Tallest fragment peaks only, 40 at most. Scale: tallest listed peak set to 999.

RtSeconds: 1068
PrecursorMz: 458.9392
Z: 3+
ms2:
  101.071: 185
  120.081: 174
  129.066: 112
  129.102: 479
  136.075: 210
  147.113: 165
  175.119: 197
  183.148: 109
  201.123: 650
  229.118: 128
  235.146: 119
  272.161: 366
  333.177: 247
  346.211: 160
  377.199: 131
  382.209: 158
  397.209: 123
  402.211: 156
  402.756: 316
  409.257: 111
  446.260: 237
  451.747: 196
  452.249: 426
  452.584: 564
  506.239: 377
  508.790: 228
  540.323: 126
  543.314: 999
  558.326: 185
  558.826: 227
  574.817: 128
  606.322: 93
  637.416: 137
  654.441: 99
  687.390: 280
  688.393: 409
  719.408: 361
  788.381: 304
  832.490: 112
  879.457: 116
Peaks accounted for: y1-H2O = 129.102, imm Y = 136.075, y1 = 147.113, y5++ = 272.161, y3 = 333.177, internal PLGE = 397.209, y4 = 446.260, y5 = 543.314, b6 = 719.408, b7 = 832.490
Match: LKKDYALPLGEK (fairly confident)
Modifications: none; Molecular formula: C64H107N15O18; Precursor error: +2.8 ppm; Intensity explained: 33%; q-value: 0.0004; Protein match: UBA/THIF-type NAD/FAD binding protein (Amuc_0073, B2ULC9); Organism: Akkermansia muciniphila; Measured neutral mass: 1373.796 Da; Residues whose order the peaks leave open: L1-A6, G10-E11

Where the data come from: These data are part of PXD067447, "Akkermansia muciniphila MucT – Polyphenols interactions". The sample material stems from Akkermansia muciniphila ATCC BAA-835. Sample details: strain: MucT (ATCC BAA-835); material: cells; medium: basal medium; treatment: vehicle control; time: 12 h. The proteins had been digested by trypsin. Tandem mass spectra were obtained on Orbitrap Exploris 480 by means of HCD fragmentation.